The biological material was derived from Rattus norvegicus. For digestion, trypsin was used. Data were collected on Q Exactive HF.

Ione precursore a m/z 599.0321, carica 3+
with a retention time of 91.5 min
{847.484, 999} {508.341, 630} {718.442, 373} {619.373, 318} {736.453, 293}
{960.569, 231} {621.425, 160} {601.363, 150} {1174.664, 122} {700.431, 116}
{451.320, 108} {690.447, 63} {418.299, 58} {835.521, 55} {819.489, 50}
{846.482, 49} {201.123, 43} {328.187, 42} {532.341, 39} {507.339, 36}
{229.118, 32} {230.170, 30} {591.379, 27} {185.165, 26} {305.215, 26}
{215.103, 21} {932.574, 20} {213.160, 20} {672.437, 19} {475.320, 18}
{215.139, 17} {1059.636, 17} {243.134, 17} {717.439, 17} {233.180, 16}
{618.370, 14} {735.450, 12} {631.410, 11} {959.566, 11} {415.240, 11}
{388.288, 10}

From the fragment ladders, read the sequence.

The precursor appears at m/z 599.0321 with charge 3+; its neutral mass is 1794.074 Da.

With water plus a proton (19.018) as the starting point, the y ladder from the C-terminus reads:
y1 451.320: +432.302 = K(+304.21)
y2 508.341: +57.021 = G
y3 621.425: +113.084 = L/I
y4 736.453: +115.028 = D
y5 835.521: +99.068 = V
Last y ion to whole peptide (MH+): 959.56 = an unassigned stretch

b ions in order from the N-terminus, measured from a proton (1.007):
b1 418.299: +417.292 = L/I with the terminal +304.21
b2 475.320: +57.021 = G
b3 532.341: +57.021 = G
b4 619.373: +87.032 = S
b5 718.442: +99.069 = V
b6 847.484: +129.042 = E
b7 960.569: +113.085 = L/I
b8 1059.636: +99.067 = V
b9 1174.664: +115.028 = D
From the final b ion to the full peptide (MH+, water subtracted): 602.41 = an unassigned stretch

The match is (tmtpro)-LGGSVELVDIGK(tmtpro) (calculated mass 1794.075 Da). The ladders do not distinguish L from I.

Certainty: 99%
Annotation:
185.165 int. LV-28
201.123 int. VE-28
213.160 int. LV
215.103 int. VD
215.139 int. EL-28
229.118 int. VE
243.134 int. EL
305.215 tag ion
328.187 int. LVD
418.299 b1
451.320 y1
475.320 b2
508.341 y2
532.341 b3
591.379 a4
601.363 b4-18
619.373 b4
621.425 y3
690.447 a5
700.431 b5-18
718.442 b5
736.453 y4
819.489 a6
835.521 y5
847.484 b6
932.574 a7
960.569 b7
1059.636 b8
1174.664 b9